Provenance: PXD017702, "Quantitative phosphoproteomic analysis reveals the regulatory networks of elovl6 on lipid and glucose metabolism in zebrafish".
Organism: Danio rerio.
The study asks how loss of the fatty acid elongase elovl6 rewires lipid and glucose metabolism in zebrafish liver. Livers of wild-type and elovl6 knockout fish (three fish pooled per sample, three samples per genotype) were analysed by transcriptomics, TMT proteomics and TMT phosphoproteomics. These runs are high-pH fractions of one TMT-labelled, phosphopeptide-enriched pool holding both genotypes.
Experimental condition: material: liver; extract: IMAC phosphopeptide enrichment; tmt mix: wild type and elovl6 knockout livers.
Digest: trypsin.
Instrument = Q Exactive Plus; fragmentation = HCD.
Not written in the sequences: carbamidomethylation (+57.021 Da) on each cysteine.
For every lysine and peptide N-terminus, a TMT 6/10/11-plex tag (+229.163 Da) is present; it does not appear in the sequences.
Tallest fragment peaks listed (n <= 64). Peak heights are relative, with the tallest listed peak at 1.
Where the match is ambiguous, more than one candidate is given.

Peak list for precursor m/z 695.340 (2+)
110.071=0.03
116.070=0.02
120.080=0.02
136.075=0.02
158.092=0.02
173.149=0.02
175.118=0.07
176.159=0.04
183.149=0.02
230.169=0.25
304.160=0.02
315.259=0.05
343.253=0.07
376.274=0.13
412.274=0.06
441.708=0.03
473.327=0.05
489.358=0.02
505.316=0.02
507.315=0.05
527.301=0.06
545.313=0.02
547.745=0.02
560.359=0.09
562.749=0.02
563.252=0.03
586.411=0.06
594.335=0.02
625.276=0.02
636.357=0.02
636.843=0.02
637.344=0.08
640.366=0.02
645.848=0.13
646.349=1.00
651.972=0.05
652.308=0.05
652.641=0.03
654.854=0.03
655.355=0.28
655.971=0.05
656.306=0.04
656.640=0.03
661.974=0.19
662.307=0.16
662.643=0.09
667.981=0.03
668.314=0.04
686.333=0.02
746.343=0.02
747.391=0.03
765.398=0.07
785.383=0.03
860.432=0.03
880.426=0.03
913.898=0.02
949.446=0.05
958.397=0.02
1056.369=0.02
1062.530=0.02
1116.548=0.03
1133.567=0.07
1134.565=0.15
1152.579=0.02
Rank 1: IS(+79.97)DEEMK [almost certain, 99%]
Mods: phosphorylation on S2
Formula: C50[13C]8H99N10[15N]2O22PS
Calculated monoisotopic mass: 1388.6664 Da
Intensity explained: 45%
Cleavages seen: 6 of 6
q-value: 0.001
From protein: Chromodomain-helicase-DNA-binding protein 9 isoform X1 (chd9, A0A8M2BGA5)
Protein positions: 712-718
Measured neutral mass: 1388.665 Da
Interpreted peaks:
mz,ion
230.169,tag ion
315.259,a1
343.253,b1
376.274,y1
412.274,b2-H3PO4
507.315,y2
527.301,b3-H3PO4
625.276,b3
636.357,y3
646.349,parent-H3PO4²⁺
686.333,parent-H2O²⁺
747.391,y4-H2O
765.398,y4
785.383,b5-H3PO4
880.426,y5
949.446,y6-H3PO4